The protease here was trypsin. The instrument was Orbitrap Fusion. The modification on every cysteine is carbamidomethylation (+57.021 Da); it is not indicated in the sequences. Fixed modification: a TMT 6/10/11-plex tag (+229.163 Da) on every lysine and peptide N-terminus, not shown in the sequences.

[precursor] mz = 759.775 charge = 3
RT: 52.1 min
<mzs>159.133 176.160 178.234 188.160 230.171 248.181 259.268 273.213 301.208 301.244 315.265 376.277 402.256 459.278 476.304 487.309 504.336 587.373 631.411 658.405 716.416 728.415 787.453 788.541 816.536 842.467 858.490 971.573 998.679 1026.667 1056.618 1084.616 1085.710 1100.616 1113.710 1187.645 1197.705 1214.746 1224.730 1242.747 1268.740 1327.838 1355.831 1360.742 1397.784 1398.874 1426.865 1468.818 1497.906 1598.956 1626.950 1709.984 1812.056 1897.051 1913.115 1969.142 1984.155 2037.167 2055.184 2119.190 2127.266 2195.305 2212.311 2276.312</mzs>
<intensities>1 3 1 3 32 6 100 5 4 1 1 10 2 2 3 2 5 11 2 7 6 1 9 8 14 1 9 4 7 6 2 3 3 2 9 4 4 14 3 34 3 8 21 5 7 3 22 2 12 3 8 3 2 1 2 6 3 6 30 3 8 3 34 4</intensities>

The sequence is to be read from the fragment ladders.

The precursor is at m/z 759.775, its charge is 3+, and its neutral mass is 2276.303 Da.

Beginning at a proton (1.007), read the b ions from the N-terminus:
b1 301.208: +300.201 = A with the terminal +229.16
b2 402.256: +101.048 = T
b3 459.278: +57.022 = G
b4 816.536: +357.258 = K(+229.16)
b6 1026.667: +210.131 = possibly L/I + P (order not shown)
b7 1113.710: +87.043 = S
b8 1242.747: +129.037 = E
b9 1355.831: +113.084 = L/I
b10 1426.865: +71.034 = A
b11 1497.906: +71.041 = A
b12 1626.950: +129.044 = E
Mass difference, last b ion to MH+ minus H2O: 632.35 = a stretch of undetermined residues

So far the sequence reads ATGK<210.131>SELAAE<632.35>, with masses in place of the unread parts. L is written for L/I.

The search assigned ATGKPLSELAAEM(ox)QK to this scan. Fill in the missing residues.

PL weighs 210.137, for the gap of 210.131.
M(ox)QK(tmt) weighs 632.352, for the gap of 632.35.
Whole peptide: calculated 2276.302 Da, measured 2276.303.

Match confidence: 99%
Annotation:
  230.171 intact tag
  273.213 a1
  301.208 b1
  376.277 y1
  402.256 b2
  459.278 b3
  487.309 y2-NH3
  504.336 y2
  587.373 y3-CH4SO
  716.416 y4-CH4SO
  787.453 y5-CH4SO
  788.541 a4
  816.536 b4
  858.490 y6-CH4SO
  971.573 y7-CH4SO
  998.679 a6
  1026.667 b6
  1085.710 a7
  1100.616 y8-CH4SO
  1113.710 b7
  1187.645 y9-CH4SO
  1214.746 a8
  1224.730 b8-H2O
  1242.747 b8
  1327.838 a9
  1355.831 b9
  1397.784 y11-CH4SO
  1398.874 a10
  1426.865 b10
  1497.906 b11
  1598.956 a12
  1626.950 b12
  1709.984 b13-CH4SO
  1812.056 y13-CH4SO
  1913.115 y14-CH4SO